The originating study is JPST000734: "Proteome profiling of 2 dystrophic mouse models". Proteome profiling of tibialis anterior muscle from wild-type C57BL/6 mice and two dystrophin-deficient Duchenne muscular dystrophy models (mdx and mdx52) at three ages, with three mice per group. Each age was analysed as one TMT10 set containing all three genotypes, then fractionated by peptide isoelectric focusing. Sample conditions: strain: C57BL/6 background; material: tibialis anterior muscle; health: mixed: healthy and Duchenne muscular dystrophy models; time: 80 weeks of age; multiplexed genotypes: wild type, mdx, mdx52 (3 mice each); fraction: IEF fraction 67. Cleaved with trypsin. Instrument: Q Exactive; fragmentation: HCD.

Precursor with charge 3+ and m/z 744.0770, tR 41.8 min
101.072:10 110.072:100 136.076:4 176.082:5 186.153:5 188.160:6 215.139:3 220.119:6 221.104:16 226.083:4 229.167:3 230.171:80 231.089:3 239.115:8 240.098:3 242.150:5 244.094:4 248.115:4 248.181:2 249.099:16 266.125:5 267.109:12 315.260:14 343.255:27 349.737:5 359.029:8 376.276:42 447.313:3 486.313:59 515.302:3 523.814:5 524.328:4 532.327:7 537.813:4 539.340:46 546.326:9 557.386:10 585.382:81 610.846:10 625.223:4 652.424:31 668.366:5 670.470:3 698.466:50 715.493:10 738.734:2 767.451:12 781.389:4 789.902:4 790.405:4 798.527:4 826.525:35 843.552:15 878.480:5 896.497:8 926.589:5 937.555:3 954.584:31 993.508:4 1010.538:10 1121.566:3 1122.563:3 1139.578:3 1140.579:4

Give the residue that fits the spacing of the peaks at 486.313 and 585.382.
That is a gap of 99.069, so it matches valine (V) (residue mass 99.068).

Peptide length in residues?
It contains 14 residues.

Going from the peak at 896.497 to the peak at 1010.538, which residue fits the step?
With a residue mass of 114.043, asparagine (N) matches the gap of 114.041.

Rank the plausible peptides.
(tmt)-IE(me)VLQQHENEDIYK(tmt) (confidence 0.90)

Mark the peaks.
Q immonium (101.072), H immonium (110.072), Y immonium (136.076), int. EN-H2O (226.083), cleaved tag (230.171), int. HE-CO (239.115), int. LQ (242.150), int. EN (244.094), int. HE-H2O (249.099), int. QH (266.125), int. HE (267.109), a1 (315.260), b1 (343.255), y1 (376.276), b2 (486.313), b7-NH3^2 (537.813), y2 (539.340), b7^2 (546.326), a3 (557.386), b3 (585.382), b8^2 (610.846), y3 (652.424), a4 (670.470), b4 (698.466), y4 (767.451), b11-NH3^2 (781.389), b11^2 (789.902), b11^2 isotope (790.405), a5 (798.527), b5 (826.525), y5-H2O (878.480), y5 (896.497), a6 (926.589), b6-NH3 (937.555), b6 (954.584), y6-NH3 (993.508), y6 (1010.538), y7-H2O (1121.566), y7-NH3 (1122.563), y7 (1139.578), y7 isotope (1140.579)

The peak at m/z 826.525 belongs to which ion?
The peak at m/z 826.525 comes from b5, that is, the first 5 residues (IEVLQ), charge 1+.

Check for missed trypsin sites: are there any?
No.